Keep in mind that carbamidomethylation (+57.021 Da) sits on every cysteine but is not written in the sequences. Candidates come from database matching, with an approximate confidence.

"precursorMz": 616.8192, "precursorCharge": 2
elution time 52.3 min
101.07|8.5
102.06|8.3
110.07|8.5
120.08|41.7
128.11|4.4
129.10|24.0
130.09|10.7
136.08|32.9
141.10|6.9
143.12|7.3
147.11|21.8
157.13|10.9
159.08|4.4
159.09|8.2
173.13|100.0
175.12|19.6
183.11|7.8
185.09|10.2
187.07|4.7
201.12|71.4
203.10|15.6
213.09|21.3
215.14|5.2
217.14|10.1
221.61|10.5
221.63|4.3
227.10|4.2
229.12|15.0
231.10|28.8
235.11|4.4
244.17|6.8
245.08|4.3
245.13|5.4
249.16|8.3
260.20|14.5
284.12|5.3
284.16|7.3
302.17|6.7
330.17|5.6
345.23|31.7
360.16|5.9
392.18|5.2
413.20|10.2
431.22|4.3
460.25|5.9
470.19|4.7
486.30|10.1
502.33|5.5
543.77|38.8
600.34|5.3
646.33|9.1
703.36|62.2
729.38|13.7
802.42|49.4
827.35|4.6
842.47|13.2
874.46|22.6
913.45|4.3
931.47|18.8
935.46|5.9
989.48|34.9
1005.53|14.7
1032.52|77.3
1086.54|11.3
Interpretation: TVTEVGWDGLR [0.99]
PTMs: none; Protein match: Tenascin (TNC, P24821); Protein positions: 1081-1091; Neutral mass: 1231.624 Da; Order not shown by the fragments: T1-V2, G9-L10
Peak labels: 102.06 (imm(E)) | 159.09 (imm(W)) | 173.13 (a2) | 175.12 (y1) | 183.11 (b2-H2O) | 201.12 (b2) | 203.10 (internal-TE-CO) | 213.09 (internal-TE-H2O) | 229.12 (internal-EV) | 231.10 (internal-TE) | 284.16 (b3-H2O) | 302.17 (b3) | 330.17 (internal-VTE) | 345.23 (y3) | 413.20 (b4-H2O) | 431.22 (b4) | 460.25 (y4) | 646.33 (y5) | 703.36 (y6) | 802.42 (y7) | 913.45 (y8-H2O) | 931.47 (y8) | 1032.52 (y9)

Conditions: Species sampled: Homo sapiens. Experimental condition: material: kidney tissue; method: LC-MS/MS, Q Exactive HF. Precursors were fragmented using HCD.